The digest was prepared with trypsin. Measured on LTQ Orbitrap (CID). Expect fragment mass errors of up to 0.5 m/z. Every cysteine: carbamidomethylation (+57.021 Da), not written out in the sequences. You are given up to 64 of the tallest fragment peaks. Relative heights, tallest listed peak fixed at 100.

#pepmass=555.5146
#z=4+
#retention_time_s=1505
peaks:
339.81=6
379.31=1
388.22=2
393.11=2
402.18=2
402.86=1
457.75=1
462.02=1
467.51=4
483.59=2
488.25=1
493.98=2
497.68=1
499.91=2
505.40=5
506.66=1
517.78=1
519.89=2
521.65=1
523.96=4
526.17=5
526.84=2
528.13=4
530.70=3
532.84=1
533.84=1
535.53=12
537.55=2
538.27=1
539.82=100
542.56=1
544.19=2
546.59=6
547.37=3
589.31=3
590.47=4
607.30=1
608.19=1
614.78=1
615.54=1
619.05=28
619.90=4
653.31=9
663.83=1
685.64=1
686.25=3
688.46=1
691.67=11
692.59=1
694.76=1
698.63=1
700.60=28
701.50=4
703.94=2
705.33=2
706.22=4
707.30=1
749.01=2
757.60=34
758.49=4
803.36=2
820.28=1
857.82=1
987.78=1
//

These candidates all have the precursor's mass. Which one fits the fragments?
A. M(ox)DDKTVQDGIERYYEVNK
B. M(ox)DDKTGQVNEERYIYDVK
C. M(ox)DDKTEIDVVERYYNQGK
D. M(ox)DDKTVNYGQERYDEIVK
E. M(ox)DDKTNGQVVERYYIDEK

Result: D, M(ox)DDKTVNYGQERYDEIVK.

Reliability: high, 99%
Peak annotations: 539.82 = b13+++ | 589.31 = b5-H2O+ | 590.47 = y9++ | 619.05 = y10++ | 653.31 = y16+++ | 700.60 = y11++ | 706.22 = b6+ | 707.30 = b6+ M+1 | 757.60 = y12++